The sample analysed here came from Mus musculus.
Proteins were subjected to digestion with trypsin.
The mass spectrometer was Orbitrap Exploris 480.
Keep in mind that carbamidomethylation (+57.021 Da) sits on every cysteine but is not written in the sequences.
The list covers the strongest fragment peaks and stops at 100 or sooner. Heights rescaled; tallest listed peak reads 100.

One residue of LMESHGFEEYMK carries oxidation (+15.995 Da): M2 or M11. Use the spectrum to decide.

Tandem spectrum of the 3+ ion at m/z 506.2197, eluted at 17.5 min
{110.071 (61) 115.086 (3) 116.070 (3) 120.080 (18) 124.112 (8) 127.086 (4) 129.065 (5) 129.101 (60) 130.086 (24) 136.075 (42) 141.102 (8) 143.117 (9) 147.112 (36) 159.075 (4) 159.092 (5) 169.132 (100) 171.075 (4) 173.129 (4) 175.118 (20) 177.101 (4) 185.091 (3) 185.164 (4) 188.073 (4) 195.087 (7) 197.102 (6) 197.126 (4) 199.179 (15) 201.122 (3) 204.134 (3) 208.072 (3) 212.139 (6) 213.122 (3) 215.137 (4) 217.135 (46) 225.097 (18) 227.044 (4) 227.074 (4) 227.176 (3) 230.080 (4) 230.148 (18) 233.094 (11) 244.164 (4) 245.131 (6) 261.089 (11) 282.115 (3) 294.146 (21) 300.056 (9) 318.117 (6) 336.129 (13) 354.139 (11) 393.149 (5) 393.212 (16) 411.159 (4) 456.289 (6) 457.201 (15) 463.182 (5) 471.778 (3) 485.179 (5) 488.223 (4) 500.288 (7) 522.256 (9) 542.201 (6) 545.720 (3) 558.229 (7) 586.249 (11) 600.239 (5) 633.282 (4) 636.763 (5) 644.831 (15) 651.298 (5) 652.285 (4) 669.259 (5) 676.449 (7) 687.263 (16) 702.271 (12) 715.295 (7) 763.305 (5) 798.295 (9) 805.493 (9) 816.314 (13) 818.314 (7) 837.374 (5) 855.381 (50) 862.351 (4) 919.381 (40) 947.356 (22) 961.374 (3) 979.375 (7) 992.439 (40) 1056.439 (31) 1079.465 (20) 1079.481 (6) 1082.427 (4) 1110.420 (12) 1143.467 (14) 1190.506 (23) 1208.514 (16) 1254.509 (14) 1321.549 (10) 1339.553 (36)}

The site turns out to be M11: LMESHGFEEYM(+15.99)K. Checked against y2 at 294.146, y7 at 919.381 and y8 at 1056.439: M11 fits, no fit for M2.

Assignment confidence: confident
Fragment matches:
immonium H 110.07
y1-H2O 129.10
y7-CH4SO 855.38
a2 217.14
immonium Y 136.08
y7 919.38
y8-CH4SO 992.44
y11-CH4SO 1339.55
y1 147.11
y8 1056.44
y1-NH3 130.09
y2 294.15
y2-CH4SO 230.15
immonium F 120.08
y10-CH4SO 1208.51
y3-CH4SO 393.21
b8-H2O^2+ 457.20
y10-H2O 1254.51
y9 1143.47
int(ESH-H2O) 336.13
y11^2+ 702.27
y4 586.25
int(ESH) 354.14
y4-CH4SO 522.26
y5 715.30
b2 245.13
int(GFEE) 463.18
int(MESH) 485.18
y10^2+ 636.76
y5-CH4SO 651.30
y6 862.35
int(ESHG) 411.16
int(SHG) 282.12